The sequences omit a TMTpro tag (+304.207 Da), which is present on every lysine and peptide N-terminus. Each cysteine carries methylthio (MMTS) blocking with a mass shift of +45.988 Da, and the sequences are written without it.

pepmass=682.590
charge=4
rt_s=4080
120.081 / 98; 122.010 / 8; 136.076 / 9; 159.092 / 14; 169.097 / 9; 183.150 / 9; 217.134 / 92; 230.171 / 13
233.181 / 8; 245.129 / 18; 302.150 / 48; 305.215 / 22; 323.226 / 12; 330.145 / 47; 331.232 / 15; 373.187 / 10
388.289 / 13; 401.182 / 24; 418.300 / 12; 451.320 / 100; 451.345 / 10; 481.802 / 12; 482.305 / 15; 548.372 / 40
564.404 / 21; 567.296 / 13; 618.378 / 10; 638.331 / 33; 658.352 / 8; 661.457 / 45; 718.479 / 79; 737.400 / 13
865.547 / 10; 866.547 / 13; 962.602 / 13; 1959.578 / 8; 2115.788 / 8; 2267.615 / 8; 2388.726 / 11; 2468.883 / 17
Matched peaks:
y(1)+ 451.320
y(2)+ 548.372
b(2)+ 567.296
b(3)+ 638.331
b(4)+ 737.400
imm W 159.092
intact tag 305.215
Rank 1: CIAVGESDGSIWNPDGIDPK (prob. 75%); alternatively CIAVGESDGSIWNPDGDIPK (prob. 15%)

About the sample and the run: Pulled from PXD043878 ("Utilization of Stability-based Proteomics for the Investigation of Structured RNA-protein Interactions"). Species sampled: Homo sapiens. Sample conditions: strain: LNCaP; material: nuclear lysate. The digestion used trypsin. Instrument = Orbitrap Exploris 480; fragmentation = HCD.